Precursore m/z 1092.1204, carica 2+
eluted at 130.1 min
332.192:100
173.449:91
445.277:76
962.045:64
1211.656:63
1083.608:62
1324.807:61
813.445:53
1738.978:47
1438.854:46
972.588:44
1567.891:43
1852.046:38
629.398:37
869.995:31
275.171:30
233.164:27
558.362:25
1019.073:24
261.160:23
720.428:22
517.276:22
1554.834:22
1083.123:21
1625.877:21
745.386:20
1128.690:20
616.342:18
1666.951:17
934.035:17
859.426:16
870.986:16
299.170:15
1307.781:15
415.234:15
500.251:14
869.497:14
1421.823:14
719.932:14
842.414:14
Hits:
  FLGQAVENPVRPFVAILGGAK (prob. 99%)
PTMs: none
Calculated monoisotopic mass: 2182.2263 Da
Error: -0.0 ppm
Explained intensity: 91%
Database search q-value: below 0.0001
Residues the ladder does not order: F1-L2, G3-Q4, P9-V10, P12-V14, G19-A20
Peak labels:
- 233.164: a2
- 261.160: b2
- 275.171: y3
- 299.170: internal LGQ
- 332.192: y4
- 415.234: internal PFVA
- 445.277: y5
- 500.251: b5-NH3
- 517.276: b5
- 558.362: y6
- 616.342: b6
- 629.398: y7
- 719.932: y14^2+
- 720.428: y14^2+ isotope
- 745.386: b7
- 813.445: b15^2+
- 842.414: b8-NH3
- 859.426: b8
- 869.497: y17^2+
- 869.995: b16^2+
- 962.045: y19^2+
- 972.588: y10
- 1019.073: b20^2+
- 1083.123: precursor-H2O^2+
- 1083.608: precursor-NH3^2+
- 1128.690: y11
- 1211.656: b11
- 1307.781: y13-NH3
- 1324.807: y13
- 1421.823: y14-NH3
- 1438.854: y14
- 1554.834: b14
- 1567.891: y15
- 1625.877: b15
- 1666.951: y16
- 1738.978: b16
- 1852.046: b17

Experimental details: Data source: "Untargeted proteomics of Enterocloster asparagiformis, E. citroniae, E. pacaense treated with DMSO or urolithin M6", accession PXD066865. Sample conditions: material: cell lysate; treatment: vehicle (DMSO); time: 4 h. The sample was digested using trypsin. The peptides were measured on Orbitrap Fusion.